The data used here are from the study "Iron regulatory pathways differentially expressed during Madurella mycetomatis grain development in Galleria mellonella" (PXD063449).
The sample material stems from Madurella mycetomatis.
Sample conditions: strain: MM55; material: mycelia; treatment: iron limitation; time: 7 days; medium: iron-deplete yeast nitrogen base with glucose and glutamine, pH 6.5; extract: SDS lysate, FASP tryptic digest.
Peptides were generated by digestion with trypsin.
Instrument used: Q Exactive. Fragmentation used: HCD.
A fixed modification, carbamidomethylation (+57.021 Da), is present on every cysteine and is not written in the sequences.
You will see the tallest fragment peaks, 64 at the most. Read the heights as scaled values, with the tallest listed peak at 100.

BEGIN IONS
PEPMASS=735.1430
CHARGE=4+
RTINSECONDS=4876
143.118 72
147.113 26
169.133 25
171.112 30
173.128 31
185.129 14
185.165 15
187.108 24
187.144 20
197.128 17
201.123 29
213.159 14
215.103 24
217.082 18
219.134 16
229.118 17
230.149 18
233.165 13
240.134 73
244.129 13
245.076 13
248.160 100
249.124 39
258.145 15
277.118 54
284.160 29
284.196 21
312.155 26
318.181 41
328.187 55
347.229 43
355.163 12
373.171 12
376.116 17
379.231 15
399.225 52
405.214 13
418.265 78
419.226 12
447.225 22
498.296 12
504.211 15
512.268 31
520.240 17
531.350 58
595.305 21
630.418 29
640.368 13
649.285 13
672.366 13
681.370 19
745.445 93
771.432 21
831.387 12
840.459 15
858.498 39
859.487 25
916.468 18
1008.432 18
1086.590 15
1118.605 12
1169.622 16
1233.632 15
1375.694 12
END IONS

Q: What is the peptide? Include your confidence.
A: GLFEKPVSIDTIFEKDEMIDVIAVTK
How sure: almost certain

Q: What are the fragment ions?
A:
147.11 y1
248.16 y2
347.23 y3
418.27 y4
531.35 y5
630.42 y6
745.45 y7
1118.61 y10
1233.63 y11
681.37 y12²⁺
171.11 b2
318.18 b3
447.23 b4
672.37 b6
771.43 b7
1086.59 b10
230.15 y2-H2O
201.12 y4-NH3²⁺
840.46 b8-H2O
1169.62 b11-H2O
143.12 a2
419.23 a4
169.13 internal PV-CO
185.13 internal IA
185.17 internal VI-CO
187.11 internal VS
197.13 internal PV
213.16 internal VI
215.10 internal DV
217.08 internal DT
229.12 internal ID
240.13 internal EK-H2O
244.13 internal KD
245.08 internal DE
249.12 internal FE-CO
258.15 internal EK
277.12 internal FE
284.16 internal PVS
284.20 internal VIA
328.19 internal IDV
355.16 internal EKD-H2O
373.17 internal EKD
376.12 internal DEM
399.23 internal DVIA
405.21 internal FEK
504.21 internal KDEM
512.27 internal PVSID
520.24 internal FEKD

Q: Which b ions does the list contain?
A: b2, b3, b4, b6, b7 and b10.

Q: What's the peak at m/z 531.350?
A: Peak m/z 531.350 -> y5: the last 5 residues (IAVTK), charge 1+.

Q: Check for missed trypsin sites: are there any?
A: Uncut after K15; total 1.